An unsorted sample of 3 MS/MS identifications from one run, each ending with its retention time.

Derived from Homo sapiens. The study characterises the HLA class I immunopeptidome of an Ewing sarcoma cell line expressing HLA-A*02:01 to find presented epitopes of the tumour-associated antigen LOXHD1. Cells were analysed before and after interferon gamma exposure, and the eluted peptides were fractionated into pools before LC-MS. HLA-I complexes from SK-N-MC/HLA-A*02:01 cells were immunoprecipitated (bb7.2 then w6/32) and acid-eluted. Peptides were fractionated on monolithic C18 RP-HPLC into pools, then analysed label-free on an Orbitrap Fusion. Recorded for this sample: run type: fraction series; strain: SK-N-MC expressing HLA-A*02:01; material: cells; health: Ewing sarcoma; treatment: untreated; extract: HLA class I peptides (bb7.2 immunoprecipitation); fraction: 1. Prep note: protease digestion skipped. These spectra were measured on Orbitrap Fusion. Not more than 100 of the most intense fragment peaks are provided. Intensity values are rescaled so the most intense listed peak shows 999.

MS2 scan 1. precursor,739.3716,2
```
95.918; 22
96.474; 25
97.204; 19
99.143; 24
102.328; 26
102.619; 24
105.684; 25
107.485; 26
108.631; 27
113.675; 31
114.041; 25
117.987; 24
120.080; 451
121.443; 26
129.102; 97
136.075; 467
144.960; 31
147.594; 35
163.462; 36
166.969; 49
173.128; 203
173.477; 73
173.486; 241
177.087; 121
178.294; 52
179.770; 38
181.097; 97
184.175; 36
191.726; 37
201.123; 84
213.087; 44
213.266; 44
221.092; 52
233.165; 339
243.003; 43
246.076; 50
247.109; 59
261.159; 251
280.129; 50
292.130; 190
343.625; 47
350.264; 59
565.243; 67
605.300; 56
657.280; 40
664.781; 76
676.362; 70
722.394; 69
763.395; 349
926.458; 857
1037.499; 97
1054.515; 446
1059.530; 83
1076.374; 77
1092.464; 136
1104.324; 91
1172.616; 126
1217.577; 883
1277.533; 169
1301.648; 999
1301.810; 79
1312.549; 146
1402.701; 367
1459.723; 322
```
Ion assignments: 177.087 is y2 | 676.362 is y6 | 763.395 is y7 | 926.458 is y8 | 1054.515 is y9 | 1217.577 is y10 | 261.159 is b2 | 1059.530 is b8 | 1172.616 is b9 | 1301.648 is b10 | 1402.701 is b11 | 1037.499 is y9-17 | 233.165 is a2 | 292.130 is internal-YQ | 120.080 is Imm-F | 136.075 is Imm-Y
ID: FLYQYSTRLETG 99%
RT (min): 65.1

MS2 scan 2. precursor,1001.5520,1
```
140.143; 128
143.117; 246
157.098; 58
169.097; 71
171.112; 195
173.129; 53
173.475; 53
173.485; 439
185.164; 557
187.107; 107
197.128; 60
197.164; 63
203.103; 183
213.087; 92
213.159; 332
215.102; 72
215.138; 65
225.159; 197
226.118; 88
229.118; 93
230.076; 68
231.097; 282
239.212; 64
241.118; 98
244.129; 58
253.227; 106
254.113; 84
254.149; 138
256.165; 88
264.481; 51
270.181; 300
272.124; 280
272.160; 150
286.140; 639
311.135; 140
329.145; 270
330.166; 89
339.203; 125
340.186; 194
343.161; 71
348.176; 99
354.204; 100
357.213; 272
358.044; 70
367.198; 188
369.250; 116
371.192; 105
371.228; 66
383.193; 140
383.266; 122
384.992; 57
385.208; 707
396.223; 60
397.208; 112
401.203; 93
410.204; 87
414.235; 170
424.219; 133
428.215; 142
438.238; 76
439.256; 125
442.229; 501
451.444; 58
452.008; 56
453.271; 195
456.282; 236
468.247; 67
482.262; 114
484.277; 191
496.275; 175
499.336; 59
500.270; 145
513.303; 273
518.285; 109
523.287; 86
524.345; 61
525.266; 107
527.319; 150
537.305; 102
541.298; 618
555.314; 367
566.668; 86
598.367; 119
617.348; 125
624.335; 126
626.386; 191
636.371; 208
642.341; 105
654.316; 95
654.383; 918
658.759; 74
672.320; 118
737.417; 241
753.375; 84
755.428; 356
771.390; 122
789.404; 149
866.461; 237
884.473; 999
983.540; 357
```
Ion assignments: 348.176 is y3 | 518.285 is y5 | 617.348 is y6 | 789.404 is y8 | 213.159 is b2 | 270.181 is b3 | 385.208 is b4 | 484.277 is b5 | 541.298 is b6 | 654.383 is b7 | 755.428 is b8 | 884.473 is b9 | 229.118 is y2-18 | 330.166 is y3-18 | 500.270 is y5-18 | 771.390 is y8-18 | 523.287 is b6-18 | 636.371 is b7-18 | 737.417 is b8-18 | 866.461 is b9-18 | 185.164 is a2 | 357.213 is a4 | 456.282 is a5 | 513.303 is a6 | 626.386 is a7 | 983.540 is p-18 | 254.149 is internal-GIT-18 | 272.124 is internal-GDV | 272.160 is internal-GIT | 286.140 is internal-LGD | 329.145 is internal-GDVG | 371.228 is internal-VGIT | 401.203 is internal-GITE
ID: VLGDVGITEV 99%
RT (min): 79.1

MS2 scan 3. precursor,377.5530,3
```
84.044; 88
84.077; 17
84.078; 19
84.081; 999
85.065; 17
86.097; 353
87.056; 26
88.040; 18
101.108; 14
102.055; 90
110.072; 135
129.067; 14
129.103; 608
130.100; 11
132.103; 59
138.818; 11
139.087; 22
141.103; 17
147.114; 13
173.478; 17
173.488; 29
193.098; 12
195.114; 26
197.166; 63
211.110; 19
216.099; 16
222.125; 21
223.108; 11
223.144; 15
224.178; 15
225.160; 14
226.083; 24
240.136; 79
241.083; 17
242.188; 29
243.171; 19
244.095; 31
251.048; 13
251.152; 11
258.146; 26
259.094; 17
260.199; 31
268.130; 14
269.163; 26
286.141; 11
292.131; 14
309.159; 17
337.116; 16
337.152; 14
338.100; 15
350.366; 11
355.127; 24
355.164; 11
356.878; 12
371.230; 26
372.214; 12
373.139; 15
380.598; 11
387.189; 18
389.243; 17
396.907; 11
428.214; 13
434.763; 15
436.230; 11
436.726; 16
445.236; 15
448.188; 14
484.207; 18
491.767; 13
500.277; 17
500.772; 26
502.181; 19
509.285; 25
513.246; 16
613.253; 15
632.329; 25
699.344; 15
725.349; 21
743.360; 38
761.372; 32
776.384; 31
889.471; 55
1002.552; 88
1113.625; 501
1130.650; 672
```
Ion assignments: 132.103 is y1 | 260.199 is y2 | 389.243 is y3 | 632.329 is y5 | 761.372 is y6 | 889.471 is y7 | 445.236 is y7^2 | 1002.552 is y8 | 242.188 is b2 | 436.230 is b7^2 | 500.277 is b8^2 | 243.171 is y2-17 | 371.230 is y3-18 | 372.214 is y3-17 | 743.360 is y6-18 | 436.726 is y7-17^2 | 224.178 is b2-18 | 225.160 is b2-17 | 491.767 is b8-17^2 | 101.108 is a1 | 1130.650 is p | 84.044 is Imm-E-18 | 84.081 is Imm-K-17 | 86.097 is Imm-L/I | 87.056 is Imm-N | 102.055 is Imm-E
ID: KIKEENEKL 99%
RT (min): 21.3